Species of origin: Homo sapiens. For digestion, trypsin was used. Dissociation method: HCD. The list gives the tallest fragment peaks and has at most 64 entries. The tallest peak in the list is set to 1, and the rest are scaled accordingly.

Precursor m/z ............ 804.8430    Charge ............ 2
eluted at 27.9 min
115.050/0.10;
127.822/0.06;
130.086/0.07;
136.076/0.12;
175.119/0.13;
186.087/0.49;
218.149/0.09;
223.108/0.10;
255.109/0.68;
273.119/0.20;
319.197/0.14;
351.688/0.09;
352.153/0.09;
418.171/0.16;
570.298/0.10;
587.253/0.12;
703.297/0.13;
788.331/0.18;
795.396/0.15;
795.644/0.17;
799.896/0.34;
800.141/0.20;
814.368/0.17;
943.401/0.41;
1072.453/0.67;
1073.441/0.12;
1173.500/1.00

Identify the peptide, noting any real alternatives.
- [Carbamyl]-AASYTEEDENHTAK | very strong

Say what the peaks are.
115.050 is b1; 130.086 is y1-NH3; 136.076 is imm(Y); 186.087 is b2; 218.149 is y2; 255.109 is b3-H2O; 273.119 is b3; 319.197 is y3; 418.171 is b4-H2O; 570.298 is y5; 587.253 is y10^2; 703.297 is y12-H2O^2; 814.368 is y7; 1072.453 is y9; 1173.500 is y10

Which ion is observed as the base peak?
m/z 1173.500: y10, the last 10 residues (TEEDENHTAK), charge 1+.